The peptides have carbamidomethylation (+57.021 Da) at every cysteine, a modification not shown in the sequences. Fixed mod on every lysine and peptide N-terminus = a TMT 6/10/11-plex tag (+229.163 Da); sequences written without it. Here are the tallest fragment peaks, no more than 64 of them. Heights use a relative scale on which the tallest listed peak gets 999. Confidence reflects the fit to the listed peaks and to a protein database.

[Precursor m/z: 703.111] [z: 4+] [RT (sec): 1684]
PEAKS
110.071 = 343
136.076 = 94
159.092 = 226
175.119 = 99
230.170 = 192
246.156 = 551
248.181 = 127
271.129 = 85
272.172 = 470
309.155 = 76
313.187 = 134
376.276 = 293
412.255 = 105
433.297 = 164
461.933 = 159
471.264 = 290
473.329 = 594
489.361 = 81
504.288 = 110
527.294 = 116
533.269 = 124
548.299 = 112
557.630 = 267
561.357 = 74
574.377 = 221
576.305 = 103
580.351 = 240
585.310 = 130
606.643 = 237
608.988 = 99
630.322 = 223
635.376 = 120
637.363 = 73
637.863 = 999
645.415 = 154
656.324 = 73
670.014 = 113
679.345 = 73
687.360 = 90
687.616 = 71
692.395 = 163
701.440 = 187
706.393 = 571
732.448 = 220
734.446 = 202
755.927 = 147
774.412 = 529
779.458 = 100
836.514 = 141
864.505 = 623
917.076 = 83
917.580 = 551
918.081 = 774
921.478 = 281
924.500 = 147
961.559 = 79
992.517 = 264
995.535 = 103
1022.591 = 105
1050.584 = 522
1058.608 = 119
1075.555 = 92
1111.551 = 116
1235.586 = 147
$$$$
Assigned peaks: 175.12 = y1 +R, 246.16 = y2 +A, 533.27 = y5 +TAD, 774.41 = y8 +AGL, 921.48 = y9 +F, 992.52 = y10 +A, 580.35 = b6++, 637.86 = b7++ +D, 706.39 = b8++ +H, 471.26 = b8+++, 755.93 = b9++ +V, 504.29 = b9+++, 557.63 = b10+++ +C, 606.64 = b11+++ +M(ox), 630.32 = b12+++ +A, 679.35 = b13+++ +F, 1075.56 = y11-CH4SO, 1235.59 = y12-CH4SO, 110.07 = Imm-H, 230.17 = tag ion
Best match: KICALDDHVCM(ox)AFAGLTADAR
How sure: very high
Theoretical neutral mass: 2808.4127 Da | Matched intensity: 41% | Bonds covered: 11 of 20 | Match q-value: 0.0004 | Protein: Isoform 3 of Proteasome subunit alpha-type 8 (PSMA8, Q8TAA3-5) | Position in protein: 63-83 | Taxon: Homo sapiens
Likely co-fragmented peptide: VLTTGYWPTQSATPK (3+), giving 376.28 = y1, 473.33 = y2, 574.38 = y3, 645.42 = y4, 701.44 = b5, 732.45 = y5, 864.51 = b6, 961.56 = y7, 1050.58 = b7, 1058.61 = y8

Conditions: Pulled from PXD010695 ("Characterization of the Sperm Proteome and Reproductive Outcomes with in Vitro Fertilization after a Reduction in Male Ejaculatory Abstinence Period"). Sample origin: Homo sapiens. Conditions of this sample: material: sperm from semen; clinical group: normal. Proteolytic enzyme: trypsin. Spectra from Orbitrap Fusion, fragmentation method HCD.